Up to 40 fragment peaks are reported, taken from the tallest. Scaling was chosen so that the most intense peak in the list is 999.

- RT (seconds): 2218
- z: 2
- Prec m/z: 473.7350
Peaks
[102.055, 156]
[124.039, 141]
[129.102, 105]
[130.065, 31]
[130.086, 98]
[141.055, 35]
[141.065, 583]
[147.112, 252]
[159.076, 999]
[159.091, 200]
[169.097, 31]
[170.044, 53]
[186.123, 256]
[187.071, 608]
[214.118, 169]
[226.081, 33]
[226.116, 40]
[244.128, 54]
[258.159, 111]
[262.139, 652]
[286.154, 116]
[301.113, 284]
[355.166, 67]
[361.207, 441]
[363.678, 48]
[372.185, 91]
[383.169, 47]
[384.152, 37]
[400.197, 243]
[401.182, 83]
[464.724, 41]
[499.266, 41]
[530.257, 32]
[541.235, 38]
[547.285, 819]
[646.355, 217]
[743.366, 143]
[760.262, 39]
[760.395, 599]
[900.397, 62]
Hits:
#1 GENVWVDK - 0.99
Mods: none
Molecular formula: C42H63N11O14
Calculated monoisotopic mass: 945.4556 Da
Mass error: -0.2 ppm
Backbone bonds with an ion: 6 of 7
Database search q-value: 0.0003
What each peak is: Imm-E at 102.055, y1-H2O at 129.102, y1-NH3 at 130.086, y1 at 147.112, a2 at 159.076, Imm-W at 159.091, internal-NV-CO at 186.123, b2 at 187.071, internal-NV at 214.118, y2-H2O at 244.128, internal-VW-CO at 258.159, y2 at 262.139, internal-VW at 286.154, b3 at 301.113, y3 at 361.207, y6-NH3²⁺ at 372.185, internal-NVW at 400.197, internal-WVD at 401.182, parent-H2O²⁺ at 464.724, internal-NVWV at 499.266, y4-NH3 at 530.257, y4 at 547.285, y5 at 646.355, y6-NH3 at 743.366, y6 at 760.395

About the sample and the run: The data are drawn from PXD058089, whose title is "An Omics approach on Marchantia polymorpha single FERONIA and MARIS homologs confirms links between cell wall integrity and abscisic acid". Sample species: Marchantia polymorpha. Conditions of this sample: run type: fraction series; material: thallus with rhizoids; pooled conditions: Tak-1, Tak-2, Mpfer-1, Mpmri-1; extract: strong cation exchange fractionation; fraction: SCX fraction 5. Enzyme: trypsin. Fragment spectra were generated by HCD and measured on Q Exactive Plus.